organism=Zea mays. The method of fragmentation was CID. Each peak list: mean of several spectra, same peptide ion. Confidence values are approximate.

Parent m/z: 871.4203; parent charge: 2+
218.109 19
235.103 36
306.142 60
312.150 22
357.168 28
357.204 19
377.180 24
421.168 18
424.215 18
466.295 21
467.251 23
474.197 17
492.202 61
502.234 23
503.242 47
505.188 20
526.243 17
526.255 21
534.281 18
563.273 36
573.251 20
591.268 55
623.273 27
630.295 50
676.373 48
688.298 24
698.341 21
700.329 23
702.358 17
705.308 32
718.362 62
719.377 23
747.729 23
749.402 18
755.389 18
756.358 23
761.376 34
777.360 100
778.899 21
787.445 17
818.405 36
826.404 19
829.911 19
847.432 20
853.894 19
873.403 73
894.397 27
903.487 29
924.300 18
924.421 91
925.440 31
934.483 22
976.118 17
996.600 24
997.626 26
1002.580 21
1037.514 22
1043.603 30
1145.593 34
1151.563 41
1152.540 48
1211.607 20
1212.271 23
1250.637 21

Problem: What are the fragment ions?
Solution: 777.36 = y6; 924.42 = y7; 492.20 = b5; 306.14 = b3; 591.27 = b6; 630.30 = y5; 1151.56 = y9; 235.10 = b2; 818.41 = b8; 563.27 = a6; 705.31 = b7; 357.17 = AADV internal; 688.30 = b7-NH3; 377.18 = b4; 502.23 = y4; 1037.51 = y8; 1250.64 = y10; 573.25 = b6-H2O; 218.11 = y2; 421.17 = YAAD internal; 474.20 = b5-H2O

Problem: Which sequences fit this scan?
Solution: AYAADVNLFFQHFAQ (confident, 99%)

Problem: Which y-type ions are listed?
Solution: y2, y4, y5, y6, y7, y8, y9 and y10.